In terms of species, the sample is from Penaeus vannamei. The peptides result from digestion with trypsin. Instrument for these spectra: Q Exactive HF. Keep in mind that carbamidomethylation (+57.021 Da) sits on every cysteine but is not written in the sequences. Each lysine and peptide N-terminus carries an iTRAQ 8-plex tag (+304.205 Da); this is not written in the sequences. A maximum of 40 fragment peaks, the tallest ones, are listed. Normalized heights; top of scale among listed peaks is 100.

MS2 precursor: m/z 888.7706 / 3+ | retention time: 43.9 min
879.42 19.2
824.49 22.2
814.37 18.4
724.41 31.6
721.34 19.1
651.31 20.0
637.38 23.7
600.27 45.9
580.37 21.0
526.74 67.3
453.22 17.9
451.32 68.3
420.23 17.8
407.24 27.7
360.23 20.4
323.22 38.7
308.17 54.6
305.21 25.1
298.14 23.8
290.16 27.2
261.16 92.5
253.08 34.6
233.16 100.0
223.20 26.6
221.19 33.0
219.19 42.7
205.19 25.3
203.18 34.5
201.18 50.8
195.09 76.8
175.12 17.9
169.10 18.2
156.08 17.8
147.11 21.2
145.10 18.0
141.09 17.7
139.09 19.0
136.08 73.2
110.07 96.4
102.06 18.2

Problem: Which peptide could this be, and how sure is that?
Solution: DHSGGFM[+15.9949]FIEADEALSGEK
P(correct): 99%

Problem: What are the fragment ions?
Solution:
102.06  immonium E
110.07  immonium H
420.23  b1
451.32  y1
453.22  b6^2
526.74  b7^2
580.37  y2
600.27  b8^2
637.38  y3
721.34  b10^2
724.41  y4
814.37  b12^2

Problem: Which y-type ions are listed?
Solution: y1, y2, y3 and y4.

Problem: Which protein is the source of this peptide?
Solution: MAM domain-containing protein (C7M84_021445, A0A3R7PBW7), residues 448 to 466.

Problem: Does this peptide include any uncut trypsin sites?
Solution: None.